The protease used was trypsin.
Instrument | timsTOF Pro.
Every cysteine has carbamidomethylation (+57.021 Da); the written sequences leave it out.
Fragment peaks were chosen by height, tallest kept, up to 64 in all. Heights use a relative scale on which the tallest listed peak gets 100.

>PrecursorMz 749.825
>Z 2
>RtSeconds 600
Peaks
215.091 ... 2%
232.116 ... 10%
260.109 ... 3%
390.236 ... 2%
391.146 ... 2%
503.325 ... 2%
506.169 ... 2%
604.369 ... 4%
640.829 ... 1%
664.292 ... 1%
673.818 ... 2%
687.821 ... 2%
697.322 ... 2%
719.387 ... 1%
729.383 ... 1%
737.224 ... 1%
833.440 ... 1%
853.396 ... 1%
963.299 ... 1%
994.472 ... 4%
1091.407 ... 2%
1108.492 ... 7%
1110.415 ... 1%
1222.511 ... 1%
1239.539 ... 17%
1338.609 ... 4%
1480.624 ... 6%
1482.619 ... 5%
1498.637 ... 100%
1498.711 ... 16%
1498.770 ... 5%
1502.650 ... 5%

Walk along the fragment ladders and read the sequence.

Precursor record: m/z 749.825 | charge 2+ | neutral mass 1497.635 Da.

y series, read from the C-terminus, starting from water plus a proton (19.018):
y(n) 390.236: +371.218 = a stretch of undetermined residues
y(n) 503.325: +113.089 = L/I
y(n) 604.369: +101.044 = T
y(n) 719.387: +115.018 = D
y(n) 833.440: +114.053 = N
y(n) 1108.492: +275.052 = a gap (could be C(+57.02) + D, in either order)
y(n) 1239.539: +131.047 = M
y(n) 1338.609: +99.070 = V
Gap between the last y ion and the whole peptide (MH+): 160.03 = C(+57.02)

b ions read from the N-terminal end; the starting point is a proton (1.007):
b2 260.109: +259.102 = a gap (could be C(+57.02) + V, or M + Q, in either order)
b3 391.146: +131.037 = M
b4 506.169: +115.023 = D

Between the cleavages of b 506.169 and y 833.440, by the precursor mass: 160.04 = C(+57.02)

Result: CVMDCNDTL[371.218 Da], incomplete where a mass is shown. Each L may be isoleucine.

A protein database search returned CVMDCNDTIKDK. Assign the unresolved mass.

371.218 = KDK (calculated 371.217)
The peptide's calculated mass is 1497.626 Da.

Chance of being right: 99%
Annotated peaks: 390.236 [y3]; 503.325 [y4]; 604.369 [y5]; 719.387 [y6]; 833.440 [y7]; 1108.492 [y9]; 1239.539 [y10]; 1338.609 [y11]; 260.109 [b2]; 391.146 [b3]; 506.169 [b4]; 1222.511 [y10-NH3]; 1091.407 [b9-H2O]; 1498.637 [p]